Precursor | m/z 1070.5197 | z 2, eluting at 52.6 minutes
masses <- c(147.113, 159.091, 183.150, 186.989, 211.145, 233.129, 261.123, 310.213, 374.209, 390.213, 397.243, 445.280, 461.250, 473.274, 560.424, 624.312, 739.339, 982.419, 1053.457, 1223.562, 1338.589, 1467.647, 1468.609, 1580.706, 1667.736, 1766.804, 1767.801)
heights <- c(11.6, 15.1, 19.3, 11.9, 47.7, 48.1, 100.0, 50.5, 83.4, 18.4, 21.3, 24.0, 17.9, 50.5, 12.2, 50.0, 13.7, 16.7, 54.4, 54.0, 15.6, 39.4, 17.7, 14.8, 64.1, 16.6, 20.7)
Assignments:
- 147.113: y1
- 390.213: y3
- 461.250: y4
- 624.312: y5
- 739.339: y6
- 982.419: y8
- 1053.457: y9
- 1223.562: y11
- 1338.589: y12
- 1467.647: y13
- 1580.706: y14
- 1667.736: y15
- 1766.804: y16
- 261.123: b2
- 374.209: b3
- 473.274: b4
- 233.129: a2
- 445.280: a4
- 183.150: internal PI-CO
- 211.145: internal PI
- 310.213: internal PIV
- 397.243: internal PIVS
- 159.091: immonium W
- 1767.801: y16 13C
Top hit: YPIVSIEDGLAQDDYAGWK [firm]
Calculated mass: 2139.0161 Da | Mass error: +4.1 ppm | Taxon: Amycolatopsis mediterranei | Observed mass: 2139.025 Da

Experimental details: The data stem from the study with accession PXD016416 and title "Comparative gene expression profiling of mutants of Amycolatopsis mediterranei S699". Taxon: Amycolatopsis mediterranei S699. Experimental condition: material: cells. Proteins were subjected to digestion with trypsin. Instrument of acquisition: Q Exactive.